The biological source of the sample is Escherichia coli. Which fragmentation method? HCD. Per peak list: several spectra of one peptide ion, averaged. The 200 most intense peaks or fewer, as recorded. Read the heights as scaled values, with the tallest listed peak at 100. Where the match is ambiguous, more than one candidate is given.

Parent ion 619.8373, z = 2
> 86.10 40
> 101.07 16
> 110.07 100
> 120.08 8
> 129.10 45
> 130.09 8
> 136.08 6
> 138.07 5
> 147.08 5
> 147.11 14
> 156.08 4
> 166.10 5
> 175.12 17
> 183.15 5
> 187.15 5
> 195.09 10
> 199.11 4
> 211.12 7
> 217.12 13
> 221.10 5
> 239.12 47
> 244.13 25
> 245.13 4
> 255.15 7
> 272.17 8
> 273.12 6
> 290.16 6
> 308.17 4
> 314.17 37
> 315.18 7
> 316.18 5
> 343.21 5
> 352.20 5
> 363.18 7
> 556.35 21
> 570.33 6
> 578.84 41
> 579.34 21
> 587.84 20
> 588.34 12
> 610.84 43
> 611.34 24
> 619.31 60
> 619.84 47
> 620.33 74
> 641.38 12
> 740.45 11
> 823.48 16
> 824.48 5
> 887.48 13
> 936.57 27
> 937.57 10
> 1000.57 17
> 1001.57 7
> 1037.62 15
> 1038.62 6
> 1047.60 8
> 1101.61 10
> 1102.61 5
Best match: HTIM(ox)VANLAPR - 99%
PTMs: oxidation on M4
Chemical formula: C53H91N17O15S
Share of listed intensity explained: 53%
Source protein: Methionine--tRNA ligase (metG, P00959)
Position in protein: 630-640
Peak identities:
86.10  imm(L/I)
110.07  imm(H)
175.12  y1
211.12  a2
221.10  b2-H2O
239.12  b2
255.15  y2-NH3
272.17  y2
343.21  y3
352.20  b3
587.84  precursor-CH4SO++
588.34  precursor-CH4SO++ 13C
610.84  precursor-H2O++
611.34  precursor-H2O++ 13C
619.84  precursor++
641.38  y6
740.45  y7
823.48  y8-CH4SO
824.48  y8-CH4SO 13C
887.48  y8
936.57  y9-CH4SO
937.57  y9-CH4SO 13C
1000.57  y9
1001.57  y9 13C
1037.62  y10-CH4SO
1038.62  y10-CH4SO 13C
1101.61  y10
1102.61  y10 13C